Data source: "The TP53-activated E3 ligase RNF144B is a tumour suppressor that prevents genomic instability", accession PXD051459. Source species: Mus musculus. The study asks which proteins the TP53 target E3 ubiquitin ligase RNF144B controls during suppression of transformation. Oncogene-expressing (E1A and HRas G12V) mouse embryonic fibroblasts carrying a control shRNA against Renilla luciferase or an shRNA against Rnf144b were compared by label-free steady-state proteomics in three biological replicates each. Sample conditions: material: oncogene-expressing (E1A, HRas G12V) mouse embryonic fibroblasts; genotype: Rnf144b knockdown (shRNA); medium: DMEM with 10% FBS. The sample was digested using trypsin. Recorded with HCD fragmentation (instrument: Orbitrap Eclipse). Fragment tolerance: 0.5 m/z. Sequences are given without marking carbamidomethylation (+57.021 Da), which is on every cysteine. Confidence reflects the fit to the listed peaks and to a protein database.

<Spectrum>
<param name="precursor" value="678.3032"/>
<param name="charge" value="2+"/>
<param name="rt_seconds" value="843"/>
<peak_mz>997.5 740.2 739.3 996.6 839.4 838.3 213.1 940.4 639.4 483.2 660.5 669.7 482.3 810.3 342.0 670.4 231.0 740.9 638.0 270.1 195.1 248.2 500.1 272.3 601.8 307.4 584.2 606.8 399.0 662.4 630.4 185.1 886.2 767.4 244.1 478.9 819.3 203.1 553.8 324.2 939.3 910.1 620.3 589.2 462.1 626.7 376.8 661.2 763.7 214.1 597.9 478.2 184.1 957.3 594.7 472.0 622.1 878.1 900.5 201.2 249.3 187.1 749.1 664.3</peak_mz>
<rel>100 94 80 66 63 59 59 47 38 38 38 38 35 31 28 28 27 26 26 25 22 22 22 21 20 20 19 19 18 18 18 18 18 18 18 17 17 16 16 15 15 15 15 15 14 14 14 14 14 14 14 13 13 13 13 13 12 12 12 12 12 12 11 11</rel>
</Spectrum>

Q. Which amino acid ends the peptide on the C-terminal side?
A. The residue is lysine (K).

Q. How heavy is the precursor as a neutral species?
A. 1354.592 Da [(m/z − 1.00728) × 2].

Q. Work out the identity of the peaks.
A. 739.3 y(6); 996.6 y(9); 838.3 y(7); 213.1 b(2)-18; 342.0 b(3)-18; 231.0 b(2); 248.2 y(2); 500.1 b(5)-18; 399.0 b(4)-18; 203.1 a(2); 939.3 y(8); 620.3 y(5)-18; 478.2 y(4); 878.1 b(8)

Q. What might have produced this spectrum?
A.
1. ETEGTVTCTETK, probability 99%

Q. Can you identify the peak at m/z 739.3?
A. The peak at m/z 739.3 belongs to y(6), i.e. the last 6 residues (TCTETK), charge 1+.

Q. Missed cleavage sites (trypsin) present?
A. No.